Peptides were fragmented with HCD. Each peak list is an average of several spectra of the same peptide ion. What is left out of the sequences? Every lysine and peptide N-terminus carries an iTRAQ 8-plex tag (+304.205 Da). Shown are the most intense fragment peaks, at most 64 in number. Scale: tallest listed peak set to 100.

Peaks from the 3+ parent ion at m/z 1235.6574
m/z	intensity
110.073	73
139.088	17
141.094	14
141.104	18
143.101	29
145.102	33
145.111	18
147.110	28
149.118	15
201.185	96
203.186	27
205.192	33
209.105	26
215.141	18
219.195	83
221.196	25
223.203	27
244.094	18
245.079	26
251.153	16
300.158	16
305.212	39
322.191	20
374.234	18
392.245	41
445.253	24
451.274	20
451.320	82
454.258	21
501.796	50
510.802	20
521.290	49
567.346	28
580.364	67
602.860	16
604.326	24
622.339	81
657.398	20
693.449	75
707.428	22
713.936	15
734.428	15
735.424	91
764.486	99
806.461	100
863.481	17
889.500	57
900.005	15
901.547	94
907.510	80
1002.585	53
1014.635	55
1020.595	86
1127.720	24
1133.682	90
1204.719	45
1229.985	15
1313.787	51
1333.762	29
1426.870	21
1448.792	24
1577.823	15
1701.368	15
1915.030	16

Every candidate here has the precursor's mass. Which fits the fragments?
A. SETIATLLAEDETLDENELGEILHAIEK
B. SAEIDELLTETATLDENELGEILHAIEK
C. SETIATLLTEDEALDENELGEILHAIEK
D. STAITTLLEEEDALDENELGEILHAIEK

A
The counts of b and y ions that match are 25 for A, 15 for B, 21 for C and 14 for D.

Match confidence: 0.99
Fragment ions: 451.32 -> y1+ | 580.36 -> y2+ | 693.45 -> y3+ | 764.49 -> y4+ | 901.55 -> y5+ | 451.27 -> y5++ | 1014.64 -> y6+ | 1127.72 -> y7+ | 1313.79 -> y9+ | 657.40 -> y9++ | 1426.87 -> y10+ | 713.94 -> y10++ | 900.01 -> y13++ | 392.25 -> b1+ | 521.29 -> b2+ | 622.34 -> b3+ | 735.42 -> b4+ | 806.46 -> b5+ | 907.51 -> b6+ | 1020.60 -> b7+ | 1133.68 -> b8+ | 1204.72 -> b9+ | 1333.76 -> b10+ | 1448.79 -> b11+ | 1577.82 -> b12+ | 374.23 -> y4-NH3++ | 604.33 -> b3-H2O+ | 889.50 -> b6-H2O+ | 1002.59 -> b7-H2O+ | 707.43 -> a4+ | 1229.99 -> precursor-NH3+++ | 209.11 -> internal HA | 215.14 -> internal TI | 244.09 -> internal EN | 245.08 -> internal ED | 251.15 -> internal LH | 300.16 -> internal ELG | 322.19 -> internal LHA | 110.07 -> Imm-H | 305.21 -> intact tag